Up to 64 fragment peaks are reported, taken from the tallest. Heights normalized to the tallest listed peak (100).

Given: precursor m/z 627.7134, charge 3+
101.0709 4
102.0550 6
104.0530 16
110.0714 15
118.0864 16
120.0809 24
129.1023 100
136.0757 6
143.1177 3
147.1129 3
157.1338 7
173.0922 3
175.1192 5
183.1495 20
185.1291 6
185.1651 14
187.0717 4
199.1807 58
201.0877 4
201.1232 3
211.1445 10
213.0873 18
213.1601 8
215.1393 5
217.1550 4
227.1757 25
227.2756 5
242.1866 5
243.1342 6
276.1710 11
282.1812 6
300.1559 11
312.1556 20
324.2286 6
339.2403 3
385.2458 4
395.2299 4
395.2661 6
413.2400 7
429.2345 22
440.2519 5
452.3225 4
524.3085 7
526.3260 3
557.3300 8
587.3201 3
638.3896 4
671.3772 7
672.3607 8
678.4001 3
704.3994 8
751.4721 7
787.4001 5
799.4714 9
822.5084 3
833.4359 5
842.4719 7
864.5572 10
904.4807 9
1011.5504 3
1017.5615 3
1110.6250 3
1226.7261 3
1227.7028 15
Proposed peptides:
1) ILEGLKPILAEFKPDVV (90%)
Theoretical neutral mass: 1880.1023 Da; Mass error: +8.5 ppm; Intensity explained: 48%; Measured neutral mass: 1880.118 Da; Specificity: one end was not made by the enzyme
Assigned peaks: 102.0550 = imm. E, 118.0864 = y1, 120.0809 = imm. F, 199.1807 = a2, 217.1550 = y2, 227.1757 = b2, 300.1559 = internal LEG, 312.1556 = internal PDV, 324.2286 = internal PIL, 339.2403 = internal LKP, 385.2458 = a4, 395.2299 = b4-18, 395.2661 = internal PILA, 413.2400 = b4, 429.2345 = y4, 440.2519 = internal KPDV, 452.3225 = internal LKPI, 524.3085 = internal PILAE, 526.3260 = b5, 557.3300 = y5, 671.3772 = internal PILAEF, 678.4001 = y12^2+, 704.3994 = y6, 751.4721 = b7, 833.4359 = y7, 864.5572 = b8, 904.4807 = y8, 1017.5615 = y9, 1227.7028 = y11

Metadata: Protease used: trypsin. Tandem mass spectra were obtained by HCD.